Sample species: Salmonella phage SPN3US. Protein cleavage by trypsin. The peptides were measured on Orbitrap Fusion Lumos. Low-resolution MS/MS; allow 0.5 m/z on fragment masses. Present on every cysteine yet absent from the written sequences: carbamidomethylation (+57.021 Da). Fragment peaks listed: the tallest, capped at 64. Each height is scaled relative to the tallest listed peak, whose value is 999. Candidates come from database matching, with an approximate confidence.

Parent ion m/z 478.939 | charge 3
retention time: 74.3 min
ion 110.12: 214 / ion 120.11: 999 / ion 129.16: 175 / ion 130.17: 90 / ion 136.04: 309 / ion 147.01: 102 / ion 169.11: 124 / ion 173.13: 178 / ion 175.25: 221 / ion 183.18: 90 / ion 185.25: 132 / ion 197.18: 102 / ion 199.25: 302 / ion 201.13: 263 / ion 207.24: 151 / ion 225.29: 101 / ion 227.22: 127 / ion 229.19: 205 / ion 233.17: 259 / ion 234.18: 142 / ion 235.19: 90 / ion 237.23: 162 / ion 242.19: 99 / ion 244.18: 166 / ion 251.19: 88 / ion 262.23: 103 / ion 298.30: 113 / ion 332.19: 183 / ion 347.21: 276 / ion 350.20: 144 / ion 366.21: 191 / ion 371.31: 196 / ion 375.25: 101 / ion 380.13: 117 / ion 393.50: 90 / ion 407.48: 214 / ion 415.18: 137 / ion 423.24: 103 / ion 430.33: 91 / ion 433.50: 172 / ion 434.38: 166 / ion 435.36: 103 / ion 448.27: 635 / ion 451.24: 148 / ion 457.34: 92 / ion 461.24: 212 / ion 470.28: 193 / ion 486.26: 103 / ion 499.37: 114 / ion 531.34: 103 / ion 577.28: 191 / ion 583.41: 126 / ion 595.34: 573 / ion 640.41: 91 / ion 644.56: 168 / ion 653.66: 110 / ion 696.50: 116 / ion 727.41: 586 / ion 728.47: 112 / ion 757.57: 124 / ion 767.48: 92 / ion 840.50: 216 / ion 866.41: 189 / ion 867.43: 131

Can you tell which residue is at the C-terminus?
Residue: arginine (R).

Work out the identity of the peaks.
- immonium F, 120.11
- y1+, 175.25
- y2-NH3+, 229.19
- b2+, 242.19
- y3+, 347.21
- y4+, 448.27
- b4+, 499.37
- y5-H2O+, 577.28
- y5+, 595.34
- b6+, 727.41
- b6+ iso1, 728.47
- b7+, 840.50

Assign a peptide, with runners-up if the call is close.
KLQELDIFTTAR
Probability: 99%